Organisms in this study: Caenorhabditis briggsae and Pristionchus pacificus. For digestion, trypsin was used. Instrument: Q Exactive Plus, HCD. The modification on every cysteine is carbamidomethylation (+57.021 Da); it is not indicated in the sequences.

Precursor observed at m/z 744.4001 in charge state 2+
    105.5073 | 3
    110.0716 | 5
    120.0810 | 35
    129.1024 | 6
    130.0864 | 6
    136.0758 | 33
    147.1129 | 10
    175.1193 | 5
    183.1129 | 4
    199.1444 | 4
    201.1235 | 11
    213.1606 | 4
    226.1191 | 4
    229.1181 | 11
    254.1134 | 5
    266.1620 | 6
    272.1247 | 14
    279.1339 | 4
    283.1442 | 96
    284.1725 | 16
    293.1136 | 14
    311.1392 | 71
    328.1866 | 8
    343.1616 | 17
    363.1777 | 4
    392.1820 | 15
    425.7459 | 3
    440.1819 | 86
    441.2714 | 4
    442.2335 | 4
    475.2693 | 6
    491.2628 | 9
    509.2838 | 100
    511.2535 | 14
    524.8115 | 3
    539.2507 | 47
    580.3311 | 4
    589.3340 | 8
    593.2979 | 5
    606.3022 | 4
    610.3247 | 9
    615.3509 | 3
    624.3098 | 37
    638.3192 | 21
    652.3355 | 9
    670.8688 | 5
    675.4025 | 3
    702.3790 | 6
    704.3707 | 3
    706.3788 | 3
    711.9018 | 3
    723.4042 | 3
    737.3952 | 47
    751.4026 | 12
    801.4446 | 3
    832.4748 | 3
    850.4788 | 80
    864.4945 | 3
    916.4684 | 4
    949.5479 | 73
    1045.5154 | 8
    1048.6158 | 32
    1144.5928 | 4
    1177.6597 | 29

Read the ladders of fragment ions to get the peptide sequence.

Charge 2+ and m/z 744.4001 put the neutral mass of the precursor at 1486.786 Da.

Take water plus a proton (19.018) as the start and read the y series from the C-terminus:
y1 147.1129: +128.0951 = K
y2 284.1725: +137.0596 = H
y4 509.2838: +225.1113 = a gap that fits P + Q (order open)
y5 624.3098: +115.0260 = D
y6 737.3952: +113.0854 = L/I
y7 850.4788: +113.0836 = L/I
y8 949.5479: +99.0691 = V
y9 1048.6158: +99.0679 = V
y10 1177.6597: +129.0439 = E
Subtract the last y ion from the whole peptide (MH+): 310.13 = a gap that fits F + Y (order open)

b series | from N-terminus | start H+ (1.007):
b2 311.1392: +310.1319 = a gap that fits F + Y (order open)
b3 440.1819: +129.0427 = E
b4 539.2507: +99.0688 = V
b5 638.3192: +99.0685 = V
b6 751.4026: +113.0834 = L/I
b7 864.4945: +113.0919 = L/I

Combined: <gap 310.1319>EVVLLD<gap 225.1113>HK. These steps give only the mass of each gap. Any L could be I.

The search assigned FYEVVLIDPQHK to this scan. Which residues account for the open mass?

FY weighs 310.132, for the gap of 310.1319.
PQ weighs 225.111, for the gap of 225.1113.
Total: 1486.782 Da calculated, 1486.786 Da from the precursor.

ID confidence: 99%
Interpreted peaks: 110.0716 (imm. H), 120.0810 (imm. F), 129.1024 (y1-H2O+), 130.0864 (y1-NH3+), 136.0758 (imm. Y), 147.1129 (y1+), 199.1444 (internal-VV), 201.1235 (internal-EV-CO), 213.1606 (internal-VL), 226.1191 (internal-PQ), 229.1181 (internal-EV), 266.1620 (y2-H2O+), 283.1442 (a2+), 284.1725 (y2+), 293.1136 (internal-YE), 311.1392 (b2+), 328.1866 (internal-EVV), 363.1777 (internal-PQH), 392.1820 (internal-YEV), 425.7459 (y7++), 440.1819 (b3+), 441.2714 (internal-EVVL), 509.2838 (y4+), 511.2535 (a4+), 524.8115 (y9++), 539.2507 (b4+), 580.3311 (y10-H2O++), 589.3340 (y10++), 606.3022 (y5-H2O+), 610.3247 (a5+), 624.3098 (y5+), 638.3192 (b5+), 670.8688 (y11++), 723.4042 (a6+), 737.3952 (y6+), 751.4026 (b6+), 832.4748 (y7-H2O+), 850.4788 (y7+), 864.4945 (b7+), 949.5479 (y8+), 1048.6158 (y9+), 1177.6597 (y10+)